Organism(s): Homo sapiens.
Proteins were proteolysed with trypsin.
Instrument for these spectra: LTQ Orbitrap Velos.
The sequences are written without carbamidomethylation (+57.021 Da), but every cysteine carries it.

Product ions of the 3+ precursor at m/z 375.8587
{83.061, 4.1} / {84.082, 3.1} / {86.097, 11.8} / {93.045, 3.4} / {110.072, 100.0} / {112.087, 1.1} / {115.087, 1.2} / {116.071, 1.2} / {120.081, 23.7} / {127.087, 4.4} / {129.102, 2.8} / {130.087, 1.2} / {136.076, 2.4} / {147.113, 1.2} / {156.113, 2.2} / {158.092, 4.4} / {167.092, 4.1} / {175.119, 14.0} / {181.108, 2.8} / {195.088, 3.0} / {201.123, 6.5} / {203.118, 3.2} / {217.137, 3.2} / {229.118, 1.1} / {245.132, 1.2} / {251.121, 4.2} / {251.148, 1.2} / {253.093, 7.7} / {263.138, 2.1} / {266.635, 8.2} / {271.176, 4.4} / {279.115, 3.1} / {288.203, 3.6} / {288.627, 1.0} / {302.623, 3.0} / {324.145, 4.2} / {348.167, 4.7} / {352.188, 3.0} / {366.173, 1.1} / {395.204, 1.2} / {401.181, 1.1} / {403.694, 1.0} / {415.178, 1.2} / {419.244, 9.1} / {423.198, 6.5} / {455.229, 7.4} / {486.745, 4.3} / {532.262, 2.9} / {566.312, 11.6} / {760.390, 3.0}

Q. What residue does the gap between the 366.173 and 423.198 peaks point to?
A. The spacing comes out at 57.025. That corresponds to glycine (G), residue mass 57.021.

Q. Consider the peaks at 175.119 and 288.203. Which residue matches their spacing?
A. Between the peaks lies a gap of 113.084, matching leucine or isoleucine (L/I), for which the residue mass is 113.084.

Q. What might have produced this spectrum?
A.
  HDLGHFMLR	99%

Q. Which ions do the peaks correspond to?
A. imm(L/I) 86.097, imm(H) 110.072, imm(R-NH3) 112.087, imm(F) 120.081, y1-NH3 158.092, internal-GH-CO 167.092, y1 175.119, internal-GH 195.088, internal-DL-CO 201.123, internal-ML-CO 217.137, internal-DL 229.118, internal-ML 245.132, internal-FM-CO 251.121, b2 253.093, y2-NH3 271.176, internal-FM 279.115, y2 288.203, b3-H2O 348.167, y5++ 352.188, b3 366.173, a4 395.204, y3 419.244, b4 423.198, y4 566.312, y6 760.390

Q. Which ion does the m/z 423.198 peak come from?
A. Peak at m/z 423.198, assigned b4: the first 4 residues (HDLG), charge 1+.